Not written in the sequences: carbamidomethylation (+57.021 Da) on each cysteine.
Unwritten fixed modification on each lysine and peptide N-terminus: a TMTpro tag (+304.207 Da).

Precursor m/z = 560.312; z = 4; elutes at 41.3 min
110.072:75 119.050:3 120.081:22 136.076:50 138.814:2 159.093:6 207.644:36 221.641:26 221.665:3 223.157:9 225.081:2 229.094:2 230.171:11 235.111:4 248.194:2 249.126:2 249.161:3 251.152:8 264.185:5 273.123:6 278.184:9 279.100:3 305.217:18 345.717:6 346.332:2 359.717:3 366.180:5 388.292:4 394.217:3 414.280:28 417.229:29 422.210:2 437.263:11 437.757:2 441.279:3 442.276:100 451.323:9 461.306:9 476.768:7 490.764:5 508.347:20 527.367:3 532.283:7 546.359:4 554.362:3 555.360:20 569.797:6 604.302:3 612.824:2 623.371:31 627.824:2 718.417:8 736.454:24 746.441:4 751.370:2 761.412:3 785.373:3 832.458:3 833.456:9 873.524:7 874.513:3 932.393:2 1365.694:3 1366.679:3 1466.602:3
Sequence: HLYDFTGNLHLDGK [very high, 99%]
Modified residues: only the fixed ones; Molecular formula: C90[13C]14H158N22[15N]4O28; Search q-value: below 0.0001; Protein match: Phospholipid-transporting ATPase IB (Atp8a2, P98200); Residues: 206-219; Neutral mass: 2237.219 Da; Stretches of unproven order: T6-G7, N8-L9
Peaks accounted for:
110.07 immonium H
120.08 immonium F
136.08 immonium Y
221.64 b1^2
223.16 LH-28 internal
249.13 FT internal
251.15 LH internal
273.12 TGN internal
278.18 b2^2
279.10 YD internal
305.22 cleaved tag
359.72 b3^2
366.18 HLD internal
414.28 a1
417.23 b4^2
437.26 y5^2
442.28 b1
451.32 y1
490.76 b5^2
508.35 y2
527.37 a2
532.28 b6-18^2
555.36 b2
569.80 b7^2
623.37 y3
718.42 b3
736.45 y4
833.46 b4
873.52 y5
1365.69 b9

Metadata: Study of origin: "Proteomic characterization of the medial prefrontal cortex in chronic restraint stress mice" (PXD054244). The specimen is from Mus musculus. Sample conditions: material: medial prefrontal cortex. Proteolytic enzyme: trypsin. Acquisition was done on Orbitrap Fusion Lumos.